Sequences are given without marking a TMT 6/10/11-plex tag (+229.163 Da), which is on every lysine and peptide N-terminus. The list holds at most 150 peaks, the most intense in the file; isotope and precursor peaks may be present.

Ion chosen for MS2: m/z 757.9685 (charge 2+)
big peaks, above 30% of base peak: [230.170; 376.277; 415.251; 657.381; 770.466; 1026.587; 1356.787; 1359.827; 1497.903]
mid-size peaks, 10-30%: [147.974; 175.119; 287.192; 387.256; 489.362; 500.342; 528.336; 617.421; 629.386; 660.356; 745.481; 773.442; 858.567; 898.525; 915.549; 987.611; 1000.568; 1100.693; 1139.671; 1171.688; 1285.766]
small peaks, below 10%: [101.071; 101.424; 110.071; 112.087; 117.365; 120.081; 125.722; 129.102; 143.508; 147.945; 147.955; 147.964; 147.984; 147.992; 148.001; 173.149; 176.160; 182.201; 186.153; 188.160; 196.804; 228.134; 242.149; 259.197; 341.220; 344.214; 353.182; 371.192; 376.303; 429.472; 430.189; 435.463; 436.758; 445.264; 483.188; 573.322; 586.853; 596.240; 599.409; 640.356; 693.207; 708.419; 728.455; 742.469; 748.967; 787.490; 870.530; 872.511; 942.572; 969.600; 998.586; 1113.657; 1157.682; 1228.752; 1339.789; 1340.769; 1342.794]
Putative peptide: GQLELQQLK
Confidence: 0.99
Also possible: none
Precursor error: -0.6 ppm
Matched intensity: 61%
Cleavages seen: 8 of 8
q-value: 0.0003
Order not shown by the fragments: none
Identified fragments: {"101.071": "Imm-Q", "230.170": "intact tag", "242.149": "internal-QL", "259.197": "a1", "287.192": "b1", "353.182": "internal-QLE-18", "371.192": "internal-QLE", "376.277": "y1", "387.256": "a2", "415.251": "b2", "489.362": "y2", "500.342": "a3", "528.336": "b3", "599.409": "y3-18", "617.421": "y3", "629.386": "a4", "640.356": "b4-17", "657.381": "b4", "728.455": "y4-17", "742.469": "a5", "745.481": "y4", "748.967": "precursor-18^2", "770.466": "b5", "858.567": "y5", "870.530": "a6", "898.525": "b6", "969.600": "y6-18", "987.611": "y6", "998.586": "a7", "1026.587": "b7", "1100.693": "y7", "1139.671": "b8", "1228.752": "y8"}

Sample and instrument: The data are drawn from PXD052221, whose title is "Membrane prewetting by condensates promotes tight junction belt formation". Organism of origin: Canis lupus familiaris. Recorded for this sample: strain: MDCK-II. Proteins were digested with trypsin. The measurements were made on Orbitrap Fusion Lumos.